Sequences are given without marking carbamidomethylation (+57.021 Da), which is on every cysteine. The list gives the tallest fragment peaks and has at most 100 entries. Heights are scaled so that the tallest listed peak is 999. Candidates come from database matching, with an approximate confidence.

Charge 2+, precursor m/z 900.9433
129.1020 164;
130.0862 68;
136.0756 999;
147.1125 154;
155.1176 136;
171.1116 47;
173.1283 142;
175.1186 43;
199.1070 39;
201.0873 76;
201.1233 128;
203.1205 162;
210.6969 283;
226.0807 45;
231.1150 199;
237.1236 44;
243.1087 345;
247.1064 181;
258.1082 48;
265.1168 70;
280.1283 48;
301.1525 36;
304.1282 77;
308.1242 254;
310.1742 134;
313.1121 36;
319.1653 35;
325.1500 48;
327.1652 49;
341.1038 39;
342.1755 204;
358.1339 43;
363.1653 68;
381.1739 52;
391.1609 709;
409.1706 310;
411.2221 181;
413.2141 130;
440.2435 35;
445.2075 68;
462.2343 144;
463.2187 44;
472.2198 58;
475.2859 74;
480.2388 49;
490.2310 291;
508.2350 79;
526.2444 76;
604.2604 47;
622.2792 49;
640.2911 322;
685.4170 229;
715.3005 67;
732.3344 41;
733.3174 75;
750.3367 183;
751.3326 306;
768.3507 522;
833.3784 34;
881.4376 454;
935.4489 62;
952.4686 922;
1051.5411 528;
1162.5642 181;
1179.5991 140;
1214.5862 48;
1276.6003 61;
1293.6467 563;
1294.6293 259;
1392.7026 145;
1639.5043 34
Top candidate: SGYTVNQVAIQNDTYK
Confidence: 99%
Alternative assignments: none close
Elemental formula: C78H121N21O28
Calculated mass: 1799.8690 Da
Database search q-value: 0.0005
Observed mass: 1799.872 Da
Order taken from the database: S1-Y3
Explained peaks:
- y1-18, 129.1020
- y1-17, 130.0862
- immonium Y, 136.0756
- y1, 147.1125
- internal-VA, 171.1116
- internal-TV-28, 173.1283
- internal-TV, 201.1233
- internal-YT-28, 237.1236
- internal-NQ, 243.1087
- internal-YT-18, 247.1064
- internal-YT, 265.1168
- a3, 280.1283
- b3, 308.1242
- y2, 310.1742
- internal-VNQ, 342.1755
- internal-QND, 358.1339
- a4, 381.1739
- b4-18, 391.1609
- b4, 409.1706
- y3, 411.2221
- internal-NQVA, 413.2141
- a5, 480.2388
- b5-18, 490.2310
- b5, 508.2350
- y4, 526.2444
- b6-18, 604.2604
- b6, 622.2792
- y5, 640.2911
- b7-18, 732.3344
- b7-17, 733.3174
- b7, 750.3367
- y6-17, 751.3326
- y6, 768.3507
- y7, 881.4376
- y8-17, 935.4489
- y8, 952.4686
- y9, 1051.5411
- y10-17, 1162.5642
- y10, 1179.5991
- y11-17, 1276.6003
- y11, 1293.6467
- y11 13C, 1294.6293
- y12, 1392.7026

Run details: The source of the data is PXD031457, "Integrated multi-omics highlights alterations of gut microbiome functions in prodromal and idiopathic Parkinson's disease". Recorded for this sample: organism: human gut metagenome; material: feces. The peptides come from proteins digested with trypsin. Recorded on Q Exactive HF.